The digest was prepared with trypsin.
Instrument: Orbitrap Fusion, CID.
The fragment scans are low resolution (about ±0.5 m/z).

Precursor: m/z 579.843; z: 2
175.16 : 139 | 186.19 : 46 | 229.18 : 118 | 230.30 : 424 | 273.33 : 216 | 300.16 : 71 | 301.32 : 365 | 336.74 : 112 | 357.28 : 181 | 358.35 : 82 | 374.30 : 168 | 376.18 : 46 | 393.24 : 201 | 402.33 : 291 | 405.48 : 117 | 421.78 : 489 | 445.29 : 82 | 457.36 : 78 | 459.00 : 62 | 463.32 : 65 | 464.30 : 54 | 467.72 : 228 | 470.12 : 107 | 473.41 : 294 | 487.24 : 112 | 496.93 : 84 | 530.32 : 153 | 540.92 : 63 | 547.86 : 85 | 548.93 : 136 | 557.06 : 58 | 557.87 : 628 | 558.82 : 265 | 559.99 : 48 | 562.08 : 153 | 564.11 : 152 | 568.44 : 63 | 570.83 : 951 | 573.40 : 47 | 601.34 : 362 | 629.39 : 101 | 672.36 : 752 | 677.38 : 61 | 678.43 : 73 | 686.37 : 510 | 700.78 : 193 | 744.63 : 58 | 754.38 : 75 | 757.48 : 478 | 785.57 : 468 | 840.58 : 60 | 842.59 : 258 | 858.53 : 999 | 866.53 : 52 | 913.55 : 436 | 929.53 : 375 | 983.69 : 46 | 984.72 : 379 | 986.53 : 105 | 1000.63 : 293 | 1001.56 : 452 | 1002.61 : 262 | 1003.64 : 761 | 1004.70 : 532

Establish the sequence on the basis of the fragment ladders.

Since the precursor at m/z 579.843 has charge 2+, its neutral mass is 1157.671 Da.

The y ladder begins at 19.018 (water plus a proton) and is read from the C-terminus:
y1 175.16: +156.14 = R
y ion 487.24: +312.08 = a gap consistent with R + R
y ion 629.39: +142.15 = a gap consistent with A + A
y ion 686.37: +56.98 = G
y ion 757.48: +71.11 = A
y ion 858.53: +101.05 = T
Taking the last y ion from MH+ leaves 300.15 = A with the terminal +229.16

Beginning at a proton (1.007), read the b ions from the N-terminus:
b1 301.32: +300.31 = A with the terminal +229.16
b2 402.33: +101.01 = T
b3 473.41: +71.08 = A
b4 530.32: +56.91 = G
b5 601.34: +71.02 = A
b6 672.36: +71.02 = A
b7 785.57: +113.21 = L/I
b8 842.59: +57.02 = G
b9 913.55: +70.96 = A
b10 984.72: +71.17 = A
Gap from the last b ion to MH+ - H2O: 155.95 = R

Record: peptide (+229.16)-ATAGAALGAAR, matched; mass 1157.672 Da, calculated. The steps do not tell L from I, so the letters chosen there are not shown by the ladders.

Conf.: near certain
Interpreted peaks:
* 175.16 = y1
* 487.24 = y5
* 629.39 = y7
* 686.37 = y8
* 757.48 = y9
* 858.53 = y10
* 301.32 = b1
* 402.33 = b2
* 473.41 = b3
* 530.32 = b4
* 601.34 = b5
* 672.36 = b6
* 785.57 = b7
* 842.59 = b8
* 913.55 = b9
* 984.72 = b10
* 229.18 = y2-NH3
* 300.16 = y3-NH3
* 357.28 = y4-NH3
* 840.58 = y10-H2O
* 273.33 = a1
* 445.29 = a3
* 573.40 = a5
* 374.30 = y4 or a2
* 570.83 = parent-H2O^2